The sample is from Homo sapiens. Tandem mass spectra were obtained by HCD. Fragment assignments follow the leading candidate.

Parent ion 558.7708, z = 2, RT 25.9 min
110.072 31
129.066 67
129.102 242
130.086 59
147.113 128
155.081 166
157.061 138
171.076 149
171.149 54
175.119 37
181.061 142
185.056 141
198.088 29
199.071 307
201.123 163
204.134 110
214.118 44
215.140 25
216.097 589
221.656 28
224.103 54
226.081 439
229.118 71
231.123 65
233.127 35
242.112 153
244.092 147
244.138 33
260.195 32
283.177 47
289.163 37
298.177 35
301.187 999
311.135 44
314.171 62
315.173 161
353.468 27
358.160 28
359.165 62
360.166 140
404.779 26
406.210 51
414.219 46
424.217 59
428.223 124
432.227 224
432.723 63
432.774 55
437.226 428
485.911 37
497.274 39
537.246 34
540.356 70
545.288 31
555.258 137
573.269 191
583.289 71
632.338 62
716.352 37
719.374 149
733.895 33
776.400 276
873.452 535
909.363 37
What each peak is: y_1+ 147.11 | y_2+ 204.13 | y_3+ 301.19 | y_4+ 432.23 | y_6+ 632.34 | y_7+ 719.37 | y_8+ 776.40 | y_9+ 873.45 | y_9++ 437.23 | b_2+ 244.09 | y_1-H2O+ 129.10 | y_1-NH3+ 130.09 | y_3-H2O+ 283.18 | y_4-H2O+ 414.22 | y_9-H2O++ 428.22 | b_2-H2O+ 226.08 | a_2+ 216.10 | internal-PG 155.08 | internal-SI 201.12 | internal-PGS-H2O 224.10 | internal-PGS 242.11 | internal-PGSSIM 573.27
Shortlist:
1. NEPGSSIMPGK, confident
Modified residues: none; Chemical formula: C46H77N13O17S; Calculated monoisotopic mass: 1115.5281 Da; Matched intensity: 66%; Organism: Homo sapiens; Neutral mass: 1115.527 Da; Order taken from the database: N1-E2, S6-I7